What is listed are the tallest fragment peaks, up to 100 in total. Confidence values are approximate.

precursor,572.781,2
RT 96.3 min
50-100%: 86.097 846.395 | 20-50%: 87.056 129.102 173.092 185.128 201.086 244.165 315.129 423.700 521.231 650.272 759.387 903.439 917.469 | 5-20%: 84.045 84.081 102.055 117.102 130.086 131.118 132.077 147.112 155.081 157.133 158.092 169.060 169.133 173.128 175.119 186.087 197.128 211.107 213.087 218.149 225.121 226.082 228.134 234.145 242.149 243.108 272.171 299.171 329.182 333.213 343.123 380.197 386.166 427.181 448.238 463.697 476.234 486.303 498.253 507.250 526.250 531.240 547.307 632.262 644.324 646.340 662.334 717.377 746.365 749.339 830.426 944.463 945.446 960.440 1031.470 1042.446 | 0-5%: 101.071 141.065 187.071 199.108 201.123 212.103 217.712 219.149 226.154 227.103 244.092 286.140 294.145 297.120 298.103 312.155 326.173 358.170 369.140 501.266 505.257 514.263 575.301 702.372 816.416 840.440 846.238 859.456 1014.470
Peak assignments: 147.112 [y1 +K], 234.145 [y2 +S], 333.213 [y3 +V], 448.238 [y4 +D], 547.307 [y5 +V], 662.334 [y6 +D], 759.387 [y7 +P], 380.197 [y7 2+], 830.426 [y8 +A], 944.463 [y9 +N], 201.086 [b2 +AE], 315.129 [b3 +N], 386.166 [b4 +A], 129.102 [y1-H2O], 130.086 [y1-NH3], 644.324 [y6-H2O], 297.120 [b3-H2O], 298.103 [b3-NH3], 369.140 [b4-NH3], 173.092 [a2], 358.170 [a4], 312.155 [internal-PDV], 427.181 [internal-PDVD], 526.250 [internal-PDVDV], 84.045 [imm(E-H2O)], 84.081 [imm(K-NH3)], 87.056 [imm(N)], 102.055 [imm(E)]
ID: AENAPDVDVSK (prob. 0.90)
PTMs: none
Molecular formula: C47H77N13O20
Monoisotopic mass: 1143.5408 Da
Share of listed intensity explained: 32%
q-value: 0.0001
Protein match: Glycine--tRNA ligase (gars1, A0AB13A8A7)
Taxon: Danio rerio
Stretches of unproven order: A1-E2

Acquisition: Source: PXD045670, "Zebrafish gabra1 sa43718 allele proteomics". The biological source of the sample is Danio rerio. Recorded for this sample: material: whole brain homogenate. Protease: trypsin. Measured on Q Exactive.